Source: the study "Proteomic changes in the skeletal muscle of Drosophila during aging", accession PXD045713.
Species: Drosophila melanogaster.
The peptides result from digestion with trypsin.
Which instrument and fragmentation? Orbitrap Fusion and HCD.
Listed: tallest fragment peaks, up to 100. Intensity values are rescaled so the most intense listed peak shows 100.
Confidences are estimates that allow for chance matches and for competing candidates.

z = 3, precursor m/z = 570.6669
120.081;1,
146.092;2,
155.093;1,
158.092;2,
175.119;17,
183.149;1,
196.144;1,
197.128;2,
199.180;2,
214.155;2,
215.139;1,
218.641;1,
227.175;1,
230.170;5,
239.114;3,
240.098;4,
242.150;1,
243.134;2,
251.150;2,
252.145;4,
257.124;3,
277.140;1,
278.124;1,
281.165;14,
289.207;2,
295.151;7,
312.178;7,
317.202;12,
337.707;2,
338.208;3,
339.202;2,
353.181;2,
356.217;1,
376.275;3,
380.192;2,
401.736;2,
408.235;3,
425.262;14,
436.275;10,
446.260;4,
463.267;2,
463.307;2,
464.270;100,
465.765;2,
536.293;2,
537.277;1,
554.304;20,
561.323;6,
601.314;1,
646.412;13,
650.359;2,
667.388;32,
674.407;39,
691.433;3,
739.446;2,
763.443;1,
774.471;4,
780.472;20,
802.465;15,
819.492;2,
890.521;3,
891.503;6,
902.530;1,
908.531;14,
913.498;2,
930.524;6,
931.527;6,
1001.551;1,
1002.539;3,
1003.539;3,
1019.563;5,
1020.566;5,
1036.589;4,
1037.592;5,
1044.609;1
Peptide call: (tmt)-SFPLQQLLEIHR [99%]
Calculated mass: 1708.9827 Da | Explained intensity: 86% | Cleavages seen: 11 of 11 | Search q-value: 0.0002 | Protein: Zinc finger protein pita (pita, Q95RQ8) | Organism: Drosophila melanogaster | Stretches of unproven order: none
Peaks accounted for: 120.081 = immonium F | 158.092 = y1-NH3 | 175.119 = y1 | 199.180 = int. LL-CO | 214.155 = int. LQ-CO | 215.139 = int. LE-CO | 227.175 = int. LL | 230.170 = tag ion | 242.150 = int. LQ | 243.134 = int. LE | 251.150 = int. IH | 257.124 = int. QQ | 289.207 = a1 | 295.151 = y2-NH3 | 312.178 = y2 | 317.202 = b1 | 338.208 = int. LLE-H2O | 339.202 = int. PLQ | 356.217 = int. LLE | 380.192 = int. EIH | 408.235 = y3-NH3 | 425.262 = y3 | 436.275 = a2 | 446.260 = b2-H2O | 464.270 = b2 | 536.293 = y4-H2O | 537.277 = y4-NH3 | 554.304 = y4 | 561.323 = b3 | 646.412 = a4 | 650.359 = y5-NH3 | 667.388 = y5 | 674.407 = b4 | 763.443 = y6-NH3 | 774.471 = a5 | 780.472 = y6 | 802.465 = b5 | 890.521 = y7-H2O | 891.503 = y7-NH3 | 902.530 = a6 | 908.531 = y7 | 913.498 = b6-NH3 | 930.524 = b6 | 931.527 = b6 isotope | 1019.563 = y8-NH3 | 1020.566 = y8-NH3 isotope | 1036.589 = y8 | 1037.592 = y8 isotope